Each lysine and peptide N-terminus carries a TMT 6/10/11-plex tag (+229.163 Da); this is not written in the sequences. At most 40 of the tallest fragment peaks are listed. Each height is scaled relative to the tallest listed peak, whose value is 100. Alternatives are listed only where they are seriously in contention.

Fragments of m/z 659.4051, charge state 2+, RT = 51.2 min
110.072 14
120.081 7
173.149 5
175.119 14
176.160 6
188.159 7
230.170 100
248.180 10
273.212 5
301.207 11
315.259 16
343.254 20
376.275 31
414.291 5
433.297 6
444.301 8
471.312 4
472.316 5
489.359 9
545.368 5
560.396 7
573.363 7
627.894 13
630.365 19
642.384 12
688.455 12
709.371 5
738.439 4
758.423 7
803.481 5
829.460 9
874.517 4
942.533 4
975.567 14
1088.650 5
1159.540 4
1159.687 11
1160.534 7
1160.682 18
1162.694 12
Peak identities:
376.275	y1
489.359	y2
560.396	y3
688.455	y4
803.481	y5
874.517	y6
975.567	y7
343.254	b1
444.301	b2
630.365	b4
758.423	b5
829.460	b6
315.259	a1
230.170	whole tag
Proposed sequence: ITADQALK
Est. probability: 99%
Modifications: only the fixed ones | Molecular formula: C53[13C]8H106N12[15N]2O17 | Share of listed intensity explained: 56% | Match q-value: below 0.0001 | Observed mass: 1316.796 Da | Residues the ladder does not order: none

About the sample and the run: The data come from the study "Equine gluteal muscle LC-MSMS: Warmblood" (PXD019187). Sample from Equus caballus. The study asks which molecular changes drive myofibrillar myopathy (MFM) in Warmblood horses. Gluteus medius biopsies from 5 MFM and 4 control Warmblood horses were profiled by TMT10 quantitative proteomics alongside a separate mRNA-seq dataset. Conditions of this sample: strain: Warmblood; material: gluteus medius muscle; mixed groups: myofibrillar myopathy and control horses in one TMT10 set; extract: RIPA buffer protein extract, tryptic peptides. Enzyme: trypsin. Mass spectrometer: Q Exactive HF.